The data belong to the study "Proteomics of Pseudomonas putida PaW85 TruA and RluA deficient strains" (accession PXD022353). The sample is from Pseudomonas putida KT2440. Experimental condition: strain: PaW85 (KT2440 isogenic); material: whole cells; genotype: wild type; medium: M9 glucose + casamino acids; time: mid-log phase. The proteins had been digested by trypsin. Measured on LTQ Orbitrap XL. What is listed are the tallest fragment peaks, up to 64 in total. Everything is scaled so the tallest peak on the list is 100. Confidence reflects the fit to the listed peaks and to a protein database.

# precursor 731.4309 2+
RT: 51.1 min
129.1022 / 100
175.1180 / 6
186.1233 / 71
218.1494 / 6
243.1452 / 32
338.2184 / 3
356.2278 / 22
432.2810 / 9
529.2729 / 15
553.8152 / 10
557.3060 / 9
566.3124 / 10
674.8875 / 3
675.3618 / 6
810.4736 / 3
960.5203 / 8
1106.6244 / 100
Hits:
1. LGGKPAQAAHVTLAK	0.90
Theoretical neutral mass: 1460.8463 Da | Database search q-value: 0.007 | Protein: Agmatine deiminase (aguA, Q88R68) | Species: Pseudomonas putida | Precursor neutral mass: 1460.847 Da
Peaks accounted for: y1-H2O = 129.1022 | GK internal = 186.1233 | y2 = 218.1494 | GGK internal = 243.1452 | b4-H2O = 338.2184 | b4 = 356.2278 | y4 = 432.2810 | y11(2+) = 553.8152 | b12-H2O(2+) = 557.3060 | b12(2+) = 566.3124 | y14(2+) = 674.8875 | y8 = 810.4736 | y11 = 1106.6244